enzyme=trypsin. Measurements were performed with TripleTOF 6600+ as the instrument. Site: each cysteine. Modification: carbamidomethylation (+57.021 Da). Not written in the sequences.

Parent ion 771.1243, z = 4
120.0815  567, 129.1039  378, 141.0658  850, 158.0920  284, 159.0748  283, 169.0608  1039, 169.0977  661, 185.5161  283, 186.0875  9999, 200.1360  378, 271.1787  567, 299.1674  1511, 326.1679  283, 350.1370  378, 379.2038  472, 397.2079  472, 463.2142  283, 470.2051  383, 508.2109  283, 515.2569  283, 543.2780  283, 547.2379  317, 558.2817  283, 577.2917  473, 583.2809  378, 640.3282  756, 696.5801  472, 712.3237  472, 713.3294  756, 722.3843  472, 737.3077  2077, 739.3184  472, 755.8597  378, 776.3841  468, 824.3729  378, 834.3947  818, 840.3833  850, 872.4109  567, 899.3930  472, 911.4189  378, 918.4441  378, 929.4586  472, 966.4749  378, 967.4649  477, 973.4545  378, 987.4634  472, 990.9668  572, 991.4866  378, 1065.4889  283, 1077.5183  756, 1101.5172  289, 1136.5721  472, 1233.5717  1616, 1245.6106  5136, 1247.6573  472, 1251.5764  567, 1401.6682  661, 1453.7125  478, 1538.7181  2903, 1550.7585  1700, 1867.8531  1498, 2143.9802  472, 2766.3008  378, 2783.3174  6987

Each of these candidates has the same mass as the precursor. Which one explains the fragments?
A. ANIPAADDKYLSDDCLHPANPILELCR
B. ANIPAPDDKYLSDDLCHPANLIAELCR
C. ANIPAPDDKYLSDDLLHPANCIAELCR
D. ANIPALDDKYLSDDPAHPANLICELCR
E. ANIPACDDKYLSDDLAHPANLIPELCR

D, namely ANIPALDDKYLSDDPAHPANLICELCR.

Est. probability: 99%
Ion assignments: 158.0920 (a_2), 169.0608 (b_2-NH3), 169.0977 (int PA), 186.0875 (b_2), 271.1787 (a_3), 397.2079 (int PALD), 640.3282 (int PALDDK), 696.5801 (y_24^4), 737.3077 (y_5), 872.4109 (y_22^3), 967.4649 (b_18^2), 990.9668 (y_17^2), 1077.5183 (y_8), 1245.6106 (y_10), 1251.5764 (y_21^2), 1453.7125 (y_12), 1550.7585 (y_13), 1867.8531 (y_16), 2143.9802 (y_18), 2766.3008 (y_24-NH3), 2783.3174 (y_24)